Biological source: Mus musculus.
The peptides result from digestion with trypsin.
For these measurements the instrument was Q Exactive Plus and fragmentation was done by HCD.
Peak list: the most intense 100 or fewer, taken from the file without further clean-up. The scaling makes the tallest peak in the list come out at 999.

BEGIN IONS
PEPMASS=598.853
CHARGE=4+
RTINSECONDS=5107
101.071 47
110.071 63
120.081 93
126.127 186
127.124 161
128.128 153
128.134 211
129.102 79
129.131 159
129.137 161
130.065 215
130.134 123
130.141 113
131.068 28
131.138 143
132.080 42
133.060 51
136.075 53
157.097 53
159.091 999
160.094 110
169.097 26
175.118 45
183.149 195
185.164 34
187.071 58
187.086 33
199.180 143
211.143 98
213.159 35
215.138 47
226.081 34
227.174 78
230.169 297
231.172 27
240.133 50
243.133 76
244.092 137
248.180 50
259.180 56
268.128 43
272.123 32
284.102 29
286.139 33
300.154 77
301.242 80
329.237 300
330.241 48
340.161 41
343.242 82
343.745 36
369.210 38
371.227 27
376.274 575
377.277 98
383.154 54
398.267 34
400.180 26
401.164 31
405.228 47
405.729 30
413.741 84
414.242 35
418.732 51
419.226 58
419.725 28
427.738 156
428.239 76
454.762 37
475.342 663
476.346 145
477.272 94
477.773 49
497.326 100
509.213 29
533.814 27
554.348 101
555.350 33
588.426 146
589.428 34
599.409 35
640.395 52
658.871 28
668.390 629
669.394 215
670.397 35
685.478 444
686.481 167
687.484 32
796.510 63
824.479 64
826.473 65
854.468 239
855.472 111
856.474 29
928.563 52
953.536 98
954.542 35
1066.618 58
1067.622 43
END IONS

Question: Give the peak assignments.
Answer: 376.27 -> y1 +K[TMT6plex]; 475.34 -> y2 +V; 588.43 -> y3 +I; 685.48 -> y4 +P; 343.24 -> y4^2; 928.56 -> y6 +DQ; 329.24 -> b1 +[TMT6plex]-V; 497.33 -> b3 +PA; 554.35 -> b4 +G; 668.39 -> b5 +N; 854.47 -> b6 +W; 953.54 -> b7 +V; 1066.62 -> b8 +L; 796.51 -> y5-17; 301.24 -> a1; 640.40 -> a5; 826.47 -> a6; 129.10 -> internal GV-28; 157.10 -> internal GV; 169.10 -> internal PA; 183.15 -> internal PI-28; 185.16 -> internal VL-28; 187.07 -> internal EG; 199.18 -> internal LI-28; 211.14 -> internal PI; 213.16 -> internal VL; 215.14 -> internal IE-28; 227.17 -> internal LI; 243.13 -> internal IE; 244.09 -> internal DQ; 268.13 -> internal EGV-18; 272.12 -> internal GVD; 286.14 -> internal EGV; 300.15 -> internal IEG; 340.16 -> internal PAGN; 400.18 -> internal GVDQ; 401.16 -> internal EGVD; 101.07 -> imm Q; 159.09 -> imm W; 230.17 -> intact tag; 126.13 -> reporter; 127.12 -> reporter; 128.13 -> reporter; 128.13 -> reporter; 129.13 -> reporter; 129.14 -> reporter; 130.13 -> reporter; 130.14 -> reporter; 131.14 -> reporter; 160.09 -> imm W M+1; 231.17 -> intact tag M+1; 330.24 -> b1 M+1; 343.75 -> y4^2 M+1; 377.28 -> y1 M+1; 476.35 -> y2 M+1; 555.35 -> b4 M+1; 589.43 -> y3 M+1; 669.39 -> b5 M+1; 670.40 -> b5 M+2; 686.48 -> y4 M+1; 687.48 -> y4 M+2; 855.47 -> b6 M+1; 856.47 -> b6 M+2; 954.54 -> b7 M+1; 1067.62 -> b8 M+1

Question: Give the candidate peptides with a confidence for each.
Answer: [TMT6plex]-VPAGNWVLIEGVDQPIVK[TMT6plex]
P(correct): 0.99
Alternatives: none found

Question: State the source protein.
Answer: 116 kDa U5 small nuclear ribonucleoprotein component (Eftud2, O08810), residues 543 to 560.

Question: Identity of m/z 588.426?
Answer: Peak at m/z 588.426, assigned y3: the last 3 residues (IVK), charge 1+.